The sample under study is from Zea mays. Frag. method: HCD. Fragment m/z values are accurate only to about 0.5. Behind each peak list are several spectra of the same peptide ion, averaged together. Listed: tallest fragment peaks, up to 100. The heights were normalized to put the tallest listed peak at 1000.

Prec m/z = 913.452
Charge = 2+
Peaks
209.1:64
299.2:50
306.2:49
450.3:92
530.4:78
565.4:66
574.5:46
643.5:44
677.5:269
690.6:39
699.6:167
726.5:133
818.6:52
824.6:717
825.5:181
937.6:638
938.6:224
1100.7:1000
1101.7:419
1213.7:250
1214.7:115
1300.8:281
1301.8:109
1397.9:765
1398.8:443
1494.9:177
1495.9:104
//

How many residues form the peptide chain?
Residue count: 16.

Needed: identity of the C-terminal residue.
The residue is arginine (R).

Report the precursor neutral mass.
The m/z less the proton mass (1.00728), all multiplied by 2, is 1824.889 Da.

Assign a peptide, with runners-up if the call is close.
SDEPPSLYIFINSSTR (0.99)

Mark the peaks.
450.3 [y_4]; 677.5 [y_6]; 690.6 [y_12-H2O++]; 699.6 [y_12++]; 726.5 [b_7]; 824.6 [y_7]; 825.5 [y_7 M+1]; 937.6 [y_8]; 938.6 [y_8 M+1]; 1100.7 [y_9]; 1101.7 [y_9 M+1]; 1213.7 [y_10]; 1214.7 [y_10 M+1]; 1300.8 [y_11]; 1301.8 [y_11 M+1]; 1397.9 [y_12]; 1398.8 [y_12 M+1]; 1494.9 [y_13]; 1495.9 [y_13 M+1]